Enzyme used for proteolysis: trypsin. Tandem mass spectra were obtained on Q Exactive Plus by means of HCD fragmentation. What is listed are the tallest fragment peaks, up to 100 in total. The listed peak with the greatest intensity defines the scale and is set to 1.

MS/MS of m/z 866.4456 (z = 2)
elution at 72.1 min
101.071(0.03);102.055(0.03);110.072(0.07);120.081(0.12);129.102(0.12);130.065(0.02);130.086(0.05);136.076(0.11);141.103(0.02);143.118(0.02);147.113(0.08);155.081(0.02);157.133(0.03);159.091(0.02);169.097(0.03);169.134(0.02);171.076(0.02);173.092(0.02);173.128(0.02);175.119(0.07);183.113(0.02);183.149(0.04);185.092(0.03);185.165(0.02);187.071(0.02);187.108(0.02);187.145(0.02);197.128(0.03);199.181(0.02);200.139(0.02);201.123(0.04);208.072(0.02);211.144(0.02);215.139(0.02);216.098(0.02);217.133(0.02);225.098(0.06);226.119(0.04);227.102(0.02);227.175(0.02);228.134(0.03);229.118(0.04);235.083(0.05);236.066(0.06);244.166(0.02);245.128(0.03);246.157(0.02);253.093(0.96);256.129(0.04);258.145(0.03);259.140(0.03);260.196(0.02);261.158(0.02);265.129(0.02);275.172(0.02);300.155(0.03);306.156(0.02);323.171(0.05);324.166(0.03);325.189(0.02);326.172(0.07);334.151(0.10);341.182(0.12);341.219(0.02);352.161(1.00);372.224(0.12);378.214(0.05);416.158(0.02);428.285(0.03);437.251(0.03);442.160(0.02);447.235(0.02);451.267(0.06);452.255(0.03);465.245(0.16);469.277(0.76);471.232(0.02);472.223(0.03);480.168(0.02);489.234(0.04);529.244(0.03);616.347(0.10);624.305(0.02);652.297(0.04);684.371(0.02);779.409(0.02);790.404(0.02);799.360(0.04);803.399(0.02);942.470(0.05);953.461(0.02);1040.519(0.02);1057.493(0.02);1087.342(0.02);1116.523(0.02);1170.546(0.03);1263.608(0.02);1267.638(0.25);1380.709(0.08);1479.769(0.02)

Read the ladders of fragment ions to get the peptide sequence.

The 2+ precursor ion, m/z 866.4456, has neutral mass 1730.877 Da.

The y ladder begins at 19.018 (water plus a proton) and is read from the C-terminus:
y1 147.113: +128.095 = K
y2 275.172: +128.059 = Q
y3 372.224: +97.052 = P
y4 469.277: +97.053 = P
y5 616.347: +147.070 = F
y6 779.409: +163.062 = Y
y7 942.470: +163.061 = Y
y8 1057.493: +115.023 = D
y10 1267.638: +210.145 = tentatively L/I + P, order unknown
y11 1380.709: +113.071 = L/I
y12 1479.769: +99.060 = V
Step from the last y ion to MH+: 252.11 = a gap that this step does not resolve

From the N-terminus, the b series, with one proton (1.007) as its origin:
b2 253.093: +252.086 = tentatively D + H, order unknown
b3 352.161: +99.068 = V
b4 465.245: +113.084 = L/I
b ion 790.404: +325.159 = a gap that this step does not resolve
b ion 953.461: +163.057 = Y
b ion 1116.523: +163.062 = Y
b ion 1263.608: +147.085 = F

Putting the steps together: <gap 252.086>VL<gap 210.145>DYYFPPQK. This is not a full sequence. L = Leu or Ile.

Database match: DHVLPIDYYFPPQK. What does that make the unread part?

The gap of 252.086 is DH, calculated 252.086.
The gap of 210.145 is PI, calculated 210.137.
Whole peptide: calculated 1730.867 Da, measured 1730.877.

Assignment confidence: good
Ions assigned: 147.113 is y1; 275.172 is y2; 372.224 is y3; 469.277 is y4; 616.347 is y5; 779.409 is y6; 942.470 is y7; 1057.493 is y8; 1267.638 is y10; 1380.709 is y11; 1479.769 is y12; 253.093 is b2; 352.161 is b3; 465.245 is b4; 790.404 is b7; 953.461 is b8; 1116.523 is b9; 1263.608 is b10; 129.102 is y1-H2O; 130.086 is y1-NH3; 258.145 is y2-NH3; 451.267 is y4-H2O; 452.255 is y4-NH3; 235.083 is b2-H2O; 334.151 is b3-H2O; 447.235 is b4-H2O; 225.098 is a2; 324.166 is a3; 437.251 is a4; 183.149 is int LP-CO; 201.123 is int ID-CO; 211.144 is int LP; 217.133 is int FP-CO; 226.119 is int PQ; 229.118 is int ID; 245.128 is int FP; 323.171 is int PPQ; 326.172 is int PID; 442.160 is int DYY; 489.234 is int PIDY; 652.297 is int PIDYY; 799.360 is int PIDYYF; 101.071 is Imm-Q; 110.072 is Imm-H; 120.081 is Imm-F; 136.076 is Imm-Y